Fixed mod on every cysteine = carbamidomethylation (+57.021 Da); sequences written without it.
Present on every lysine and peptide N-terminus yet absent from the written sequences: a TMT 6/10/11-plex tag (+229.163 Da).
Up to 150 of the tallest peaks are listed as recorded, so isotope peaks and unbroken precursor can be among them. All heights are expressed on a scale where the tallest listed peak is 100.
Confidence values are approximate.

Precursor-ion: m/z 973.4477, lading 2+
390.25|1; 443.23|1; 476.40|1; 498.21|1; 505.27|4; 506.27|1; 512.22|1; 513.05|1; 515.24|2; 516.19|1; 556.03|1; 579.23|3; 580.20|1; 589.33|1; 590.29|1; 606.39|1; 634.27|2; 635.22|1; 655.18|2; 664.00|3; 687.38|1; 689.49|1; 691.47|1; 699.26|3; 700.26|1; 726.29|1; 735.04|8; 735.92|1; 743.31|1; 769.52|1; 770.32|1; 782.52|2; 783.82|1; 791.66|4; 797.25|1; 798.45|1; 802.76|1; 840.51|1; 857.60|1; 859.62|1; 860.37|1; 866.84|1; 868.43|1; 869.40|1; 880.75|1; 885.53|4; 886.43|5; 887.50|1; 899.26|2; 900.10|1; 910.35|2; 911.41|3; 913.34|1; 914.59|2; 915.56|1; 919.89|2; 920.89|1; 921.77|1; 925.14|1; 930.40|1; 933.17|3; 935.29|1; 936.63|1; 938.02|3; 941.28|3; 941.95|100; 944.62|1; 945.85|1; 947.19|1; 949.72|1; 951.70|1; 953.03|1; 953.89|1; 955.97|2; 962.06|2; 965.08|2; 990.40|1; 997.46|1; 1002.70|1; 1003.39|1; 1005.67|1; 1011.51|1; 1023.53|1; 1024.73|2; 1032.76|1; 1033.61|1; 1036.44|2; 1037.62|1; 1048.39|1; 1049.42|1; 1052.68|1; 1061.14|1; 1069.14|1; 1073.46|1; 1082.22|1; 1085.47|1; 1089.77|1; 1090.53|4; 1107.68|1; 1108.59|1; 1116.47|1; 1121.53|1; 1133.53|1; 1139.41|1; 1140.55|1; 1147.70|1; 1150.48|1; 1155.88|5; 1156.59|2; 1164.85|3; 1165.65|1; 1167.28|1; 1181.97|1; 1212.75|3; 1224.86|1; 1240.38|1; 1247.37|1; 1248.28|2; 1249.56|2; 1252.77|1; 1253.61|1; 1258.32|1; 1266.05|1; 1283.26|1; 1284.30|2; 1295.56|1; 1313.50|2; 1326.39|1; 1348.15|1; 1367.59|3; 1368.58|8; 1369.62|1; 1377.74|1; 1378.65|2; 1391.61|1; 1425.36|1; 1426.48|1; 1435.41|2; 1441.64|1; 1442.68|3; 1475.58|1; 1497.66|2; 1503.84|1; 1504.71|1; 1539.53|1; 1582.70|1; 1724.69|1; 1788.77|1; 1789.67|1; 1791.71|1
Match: CDEYITQLDEM[+15.9949]QR - 0.90
Formula: C77[13C]4H129N20[15N]O30S2; Calculated monoisotopic mass: 1944.8760 Da; Mass error: +2.5 ppm; Intensity explained: 6%; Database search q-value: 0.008; From protein: Protein bicaudal D homolog 2 (BICD2, Q8TD16); Residues: 754-766; Organism: Homo sapiens; Neutral mass: 1944.881 Da
Fragment matches: b2 505.27, b2 13C 506.27, y4 579.23, y4 13C 580.20, b3 634.27, b3 13C 635.22, b5 910.35, b9 1367.59

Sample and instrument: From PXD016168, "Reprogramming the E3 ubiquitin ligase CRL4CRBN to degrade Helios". The origin of the sample is Homo sapiens. Proteolysis: trypsin. Recorded with CID fragmentation (instrument: Orbitrap Fusion Lumos). The fragment scans are low resolution (about ±0.5 m/z).